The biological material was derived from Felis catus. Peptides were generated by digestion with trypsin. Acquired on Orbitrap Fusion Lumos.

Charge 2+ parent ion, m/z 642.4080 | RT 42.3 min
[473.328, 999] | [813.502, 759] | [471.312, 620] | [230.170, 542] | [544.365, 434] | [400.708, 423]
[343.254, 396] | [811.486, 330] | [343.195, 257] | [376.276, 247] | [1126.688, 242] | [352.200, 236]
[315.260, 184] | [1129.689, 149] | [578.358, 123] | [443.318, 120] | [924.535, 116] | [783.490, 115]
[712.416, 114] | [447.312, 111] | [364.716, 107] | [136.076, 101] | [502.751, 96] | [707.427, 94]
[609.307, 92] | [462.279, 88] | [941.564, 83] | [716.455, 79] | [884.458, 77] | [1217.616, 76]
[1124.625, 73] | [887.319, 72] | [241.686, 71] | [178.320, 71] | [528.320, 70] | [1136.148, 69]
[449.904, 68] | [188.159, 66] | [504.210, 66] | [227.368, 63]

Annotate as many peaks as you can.
y1 at 376.276, y2 at 473.328, y5 at 716.455, y6 at 813.502, y7 at 941.564, b1 at 343.254, b2 at 471.312, b5 at 712.416, b6 at 811.486, y7-NH3 at 924.535, y7-H2O²⁺ at 462.279, a1 at 315.260, a2 at 443.318, a6 at 783.490, tag ion at 230.170

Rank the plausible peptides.
(+229.16)-LQPGSVPK(+229.16)
Est. probability: 99%

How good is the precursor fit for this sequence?
The calculated value is m/z 642.4080, and the resulting error is 0.0 ppm.

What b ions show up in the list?
b1, b2, b5 and b6.

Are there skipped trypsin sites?
There are none.

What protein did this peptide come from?
Calponin (CNN2, A0ABI8A920), residues 86 to 93.